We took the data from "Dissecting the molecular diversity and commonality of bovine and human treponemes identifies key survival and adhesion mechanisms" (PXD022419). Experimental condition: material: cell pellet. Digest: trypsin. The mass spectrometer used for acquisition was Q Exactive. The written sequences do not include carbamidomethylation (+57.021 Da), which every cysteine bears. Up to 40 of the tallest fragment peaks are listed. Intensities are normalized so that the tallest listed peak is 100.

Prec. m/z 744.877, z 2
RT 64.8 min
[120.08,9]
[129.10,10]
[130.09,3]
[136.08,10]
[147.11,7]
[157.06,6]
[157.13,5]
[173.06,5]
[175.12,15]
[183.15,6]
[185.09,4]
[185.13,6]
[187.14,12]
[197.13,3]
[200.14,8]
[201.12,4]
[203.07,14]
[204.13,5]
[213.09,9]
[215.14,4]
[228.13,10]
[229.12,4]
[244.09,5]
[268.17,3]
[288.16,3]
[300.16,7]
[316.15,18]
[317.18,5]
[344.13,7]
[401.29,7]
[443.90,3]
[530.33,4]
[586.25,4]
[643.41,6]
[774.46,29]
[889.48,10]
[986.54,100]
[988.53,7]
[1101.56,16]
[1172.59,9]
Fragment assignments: 147.11 = y1, 204.13 = y2, 643.41 = y6, 774.46 = y7, 889.48 = y8, 173.06 = b2, 244.09 = b3, 129.10 = y1-H2O, 130.09 = y1-NH3
Rank 1: DGANEIDMVINIGK
Probability correct: 0.95
Alternative assignments: none in contention
Mods: none; Calculated mass: 1487.7290 Da; Cleavages seen: 7 of 13; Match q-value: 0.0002; From protein: Deoxyribose-phosphate aldolase (deoC, A0AA87NRG5); Position in protein: 83-96; Observed mass: 1487.739 Da; Order taken from the database: D1-G2, N4-I6, V9-I12
Looks chimeric with: SDLADPDMIELIR, 2+, precursor 744.38. Ions: 175.12 = y1, 203.07 = b2, 316.15 = b3, 401.29 = y3, 530.33 = y4, 986.54 = y8, 1101.56 = y9, 1172.59 = y10